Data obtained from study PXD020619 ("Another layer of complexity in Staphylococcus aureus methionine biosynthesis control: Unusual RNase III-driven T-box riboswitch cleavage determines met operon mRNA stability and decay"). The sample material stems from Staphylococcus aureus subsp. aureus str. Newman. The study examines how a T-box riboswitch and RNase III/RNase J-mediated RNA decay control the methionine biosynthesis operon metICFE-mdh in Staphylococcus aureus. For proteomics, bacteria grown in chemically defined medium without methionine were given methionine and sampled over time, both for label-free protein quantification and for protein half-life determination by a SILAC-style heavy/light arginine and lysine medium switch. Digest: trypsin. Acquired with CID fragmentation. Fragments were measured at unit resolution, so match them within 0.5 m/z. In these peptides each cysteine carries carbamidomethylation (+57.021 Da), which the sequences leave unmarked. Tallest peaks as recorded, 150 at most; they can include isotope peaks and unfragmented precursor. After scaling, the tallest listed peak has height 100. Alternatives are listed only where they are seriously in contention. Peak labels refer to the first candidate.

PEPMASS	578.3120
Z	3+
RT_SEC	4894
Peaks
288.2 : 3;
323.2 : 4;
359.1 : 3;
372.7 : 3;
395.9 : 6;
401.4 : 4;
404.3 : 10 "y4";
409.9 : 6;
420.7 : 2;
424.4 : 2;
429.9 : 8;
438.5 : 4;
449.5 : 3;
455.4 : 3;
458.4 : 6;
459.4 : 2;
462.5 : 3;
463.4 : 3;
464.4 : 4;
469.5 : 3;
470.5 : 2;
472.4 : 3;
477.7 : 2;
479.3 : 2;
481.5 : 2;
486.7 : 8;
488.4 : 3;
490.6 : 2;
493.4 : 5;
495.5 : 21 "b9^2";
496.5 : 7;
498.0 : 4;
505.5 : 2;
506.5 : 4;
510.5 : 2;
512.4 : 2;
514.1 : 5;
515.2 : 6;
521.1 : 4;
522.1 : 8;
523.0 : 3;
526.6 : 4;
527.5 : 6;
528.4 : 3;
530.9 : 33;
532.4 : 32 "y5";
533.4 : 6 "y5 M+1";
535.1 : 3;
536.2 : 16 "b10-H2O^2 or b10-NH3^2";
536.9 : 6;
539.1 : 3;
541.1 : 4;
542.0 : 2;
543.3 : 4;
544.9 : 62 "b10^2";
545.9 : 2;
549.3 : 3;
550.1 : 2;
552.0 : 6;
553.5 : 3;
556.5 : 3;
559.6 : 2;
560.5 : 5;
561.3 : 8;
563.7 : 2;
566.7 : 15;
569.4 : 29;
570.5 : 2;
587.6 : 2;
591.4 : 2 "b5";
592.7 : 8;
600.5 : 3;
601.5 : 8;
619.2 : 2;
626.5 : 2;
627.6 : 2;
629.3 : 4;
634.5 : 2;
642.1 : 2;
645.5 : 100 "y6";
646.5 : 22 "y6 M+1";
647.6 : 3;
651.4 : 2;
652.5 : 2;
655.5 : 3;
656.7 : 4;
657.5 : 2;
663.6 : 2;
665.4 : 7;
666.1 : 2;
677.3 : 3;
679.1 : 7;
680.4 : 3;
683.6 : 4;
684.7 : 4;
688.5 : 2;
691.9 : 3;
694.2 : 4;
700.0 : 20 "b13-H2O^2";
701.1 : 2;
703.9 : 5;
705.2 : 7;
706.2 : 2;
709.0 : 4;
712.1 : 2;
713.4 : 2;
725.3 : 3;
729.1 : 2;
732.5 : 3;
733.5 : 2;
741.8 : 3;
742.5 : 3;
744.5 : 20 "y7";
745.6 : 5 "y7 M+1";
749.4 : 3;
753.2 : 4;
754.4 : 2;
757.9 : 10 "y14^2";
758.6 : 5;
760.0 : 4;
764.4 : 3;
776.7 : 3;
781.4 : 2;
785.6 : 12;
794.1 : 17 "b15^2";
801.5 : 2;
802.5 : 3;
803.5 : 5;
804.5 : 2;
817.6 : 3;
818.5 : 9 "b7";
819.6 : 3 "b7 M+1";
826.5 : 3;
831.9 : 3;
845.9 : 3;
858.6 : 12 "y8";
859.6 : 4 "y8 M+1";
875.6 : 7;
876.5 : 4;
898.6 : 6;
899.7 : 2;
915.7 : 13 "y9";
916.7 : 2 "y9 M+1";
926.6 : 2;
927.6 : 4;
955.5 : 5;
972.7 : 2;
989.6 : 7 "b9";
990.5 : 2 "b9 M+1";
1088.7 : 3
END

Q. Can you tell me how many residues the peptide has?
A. Its length is 16 residues.

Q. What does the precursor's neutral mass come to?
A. Take the m/z, subtract 1.00728, multiply what remains by 3, and you get 1731.914 Da.

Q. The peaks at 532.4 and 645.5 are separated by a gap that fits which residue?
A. The separation is 113.1, consistent with leucine or isoleucine (L/I) at residue mass 113.1.

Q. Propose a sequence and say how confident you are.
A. AFKDENLGNVLQSGIK
Match confidence: almost certain

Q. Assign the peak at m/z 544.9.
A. The peak at m/z 544.9 is the ion b10^2, which here means the first 10 residues (AFKDENLGNV), charge 2+.

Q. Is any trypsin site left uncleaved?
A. The sequence shows 1: after K3.

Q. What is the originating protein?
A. Penicillin binding protein 2 (pbpB, A0A0H3KCS5), residues 315 to 330.